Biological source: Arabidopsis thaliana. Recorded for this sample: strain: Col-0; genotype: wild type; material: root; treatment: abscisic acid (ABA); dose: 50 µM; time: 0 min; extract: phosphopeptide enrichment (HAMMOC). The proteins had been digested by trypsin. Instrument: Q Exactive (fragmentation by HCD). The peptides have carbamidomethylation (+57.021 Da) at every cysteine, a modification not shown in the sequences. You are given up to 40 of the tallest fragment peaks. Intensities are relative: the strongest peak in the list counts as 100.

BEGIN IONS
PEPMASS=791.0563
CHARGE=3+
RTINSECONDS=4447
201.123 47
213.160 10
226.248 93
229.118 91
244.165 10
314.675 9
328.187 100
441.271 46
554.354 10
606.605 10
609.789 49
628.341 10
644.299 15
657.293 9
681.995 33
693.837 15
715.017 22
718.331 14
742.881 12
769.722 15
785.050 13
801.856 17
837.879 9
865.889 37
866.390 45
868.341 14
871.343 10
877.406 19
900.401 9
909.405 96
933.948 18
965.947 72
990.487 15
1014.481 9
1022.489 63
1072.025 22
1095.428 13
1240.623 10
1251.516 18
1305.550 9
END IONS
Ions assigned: 201.123 [a2], 213.160 [int LV], 229.118 [b2], 328.187 [b3], 441.271 [b4], 554.354 [b5], 681.995 [y19+++], 715.017 [y20+++], 769.722 [p-CH4SO+++], 785.050 [p-H2O+++], 801.856 [y14++], 865.889 [y16++], 866.390 [y16++ 13C], 871.343 [y7], 877.406 [y17-CH4SO++], 900.401 [y17-H2O++], 909.405 [y17++], 933.948 [y18-CH4SO++], 965.947 [y18++], 990.487 [y19-CH4SO++], 1022.489 [y19++], 1072.025 [y20++], 1095.428 [y9], 1251.516 [y11]
Possible sequences:
* DLVLLSGAHTIGVSHCSSM[Oxidation]NTR [strong, 90%]
Mods: oxidation on M19
Monoisotopic mass: 2370.1420 Da
Precursor error: +2.1 ppm
Intensity explained: 74%
Bonds covered: 9 of 21
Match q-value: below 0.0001
Neutral mass: 2370.147 Da
Residues whose order the peaks leave open: D1-L2, G7-A8, H9-I11, G12-V13, S14-H15, C16-R22